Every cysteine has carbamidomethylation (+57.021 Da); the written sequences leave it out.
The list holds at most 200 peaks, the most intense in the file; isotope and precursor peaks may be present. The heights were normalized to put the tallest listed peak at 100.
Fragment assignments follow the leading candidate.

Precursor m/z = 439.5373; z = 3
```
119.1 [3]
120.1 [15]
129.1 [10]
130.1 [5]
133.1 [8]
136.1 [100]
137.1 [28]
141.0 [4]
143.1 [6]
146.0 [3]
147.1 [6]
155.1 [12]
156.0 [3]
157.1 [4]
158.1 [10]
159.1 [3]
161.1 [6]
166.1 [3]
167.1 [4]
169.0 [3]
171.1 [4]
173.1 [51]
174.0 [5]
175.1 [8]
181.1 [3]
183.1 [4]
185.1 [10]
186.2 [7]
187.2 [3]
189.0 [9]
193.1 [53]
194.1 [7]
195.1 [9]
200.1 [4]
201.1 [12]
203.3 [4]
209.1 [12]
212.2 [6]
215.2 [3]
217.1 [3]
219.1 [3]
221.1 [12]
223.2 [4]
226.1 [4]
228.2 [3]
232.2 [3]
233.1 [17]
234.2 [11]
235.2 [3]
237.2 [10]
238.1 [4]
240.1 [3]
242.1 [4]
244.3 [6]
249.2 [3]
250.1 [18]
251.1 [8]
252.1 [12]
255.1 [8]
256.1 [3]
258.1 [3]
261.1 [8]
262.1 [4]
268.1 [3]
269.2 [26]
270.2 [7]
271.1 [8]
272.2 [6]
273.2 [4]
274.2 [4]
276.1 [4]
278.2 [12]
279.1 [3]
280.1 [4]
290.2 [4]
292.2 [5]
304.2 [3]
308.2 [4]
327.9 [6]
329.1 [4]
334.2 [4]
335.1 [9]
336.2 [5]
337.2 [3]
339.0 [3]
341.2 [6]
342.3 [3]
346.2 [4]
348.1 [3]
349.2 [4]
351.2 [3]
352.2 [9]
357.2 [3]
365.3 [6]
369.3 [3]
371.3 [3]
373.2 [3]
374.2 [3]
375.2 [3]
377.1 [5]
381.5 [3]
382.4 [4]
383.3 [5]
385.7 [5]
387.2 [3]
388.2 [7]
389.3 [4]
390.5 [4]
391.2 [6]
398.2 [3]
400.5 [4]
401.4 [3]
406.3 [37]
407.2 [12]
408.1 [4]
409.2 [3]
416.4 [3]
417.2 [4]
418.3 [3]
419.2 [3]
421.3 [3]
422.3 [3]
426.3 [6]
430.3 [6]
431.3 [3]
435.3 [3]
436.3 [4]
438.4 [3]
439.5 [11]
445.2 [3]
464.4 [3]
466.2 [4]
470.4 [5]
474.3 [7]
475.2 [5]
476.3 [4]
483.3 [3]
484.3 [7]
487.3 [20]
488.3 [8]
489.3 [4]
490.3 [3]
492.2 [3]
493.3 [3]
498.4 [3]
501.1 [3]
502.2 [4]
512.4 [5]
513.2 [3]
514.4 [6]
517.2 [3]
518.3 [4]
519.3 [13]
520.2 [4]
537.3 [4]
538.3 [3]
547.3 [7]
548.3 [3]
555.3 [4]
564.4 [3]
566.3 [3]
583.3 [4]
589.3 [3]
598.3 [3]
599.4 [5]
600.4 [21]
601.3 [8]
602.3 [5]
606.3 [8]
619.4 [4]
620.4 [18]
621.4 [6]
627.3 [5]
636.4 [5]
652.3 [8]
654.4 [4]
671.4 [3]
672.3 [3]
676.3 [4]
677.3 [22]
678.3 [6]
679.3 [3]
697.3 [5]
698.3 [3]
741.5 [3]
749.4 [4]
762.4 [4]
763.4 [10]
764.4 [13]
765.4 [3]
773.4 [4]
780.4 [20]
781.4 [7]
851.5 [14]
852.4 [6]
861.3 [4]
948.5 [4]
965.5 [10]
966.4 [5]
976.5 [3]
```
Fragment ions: {"155.1": "y1", "212.2": "y2", "269.2": "y3", "406.3": "y4", "620.4": "y6", "780.4": "y7", "851.5": "y8", "965.5": "y9", "189.0": "b2", "352.2": "b3", "466.2": "b4", "537.3": "b5", "252.1": "y3-NH3", "763.4": "y7-NH3", "519.3": "y5 or b5-H2O", "136.1": "imm. Y", "407.2": "y4 13C", "621.4": "y6 13C", "781.4": "y7 13C", "852.4": "y8 13C", "966.4": "y9 13C"}
Candidates, best first:
  MGYNACTLHGGK[Label:13C(6)15N(2)], 99%
PTMs: a heavy SILAC label on K12; Formula: C48[13C]6H85N15[15N]2O17S2; Theoretical neutral mass: 1315.5893 Da; Share of listed intensity explained: 24%; Cleavages seen: 9 of 11; Order not fixed by the main ion series: M1-G2, T7-L8

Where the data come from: Material from Homo sapiens was analysed. Measurements were performed with Orbitrap Fusion as the instrument. The fragment scans are low resolution (about ±0.5 m/z).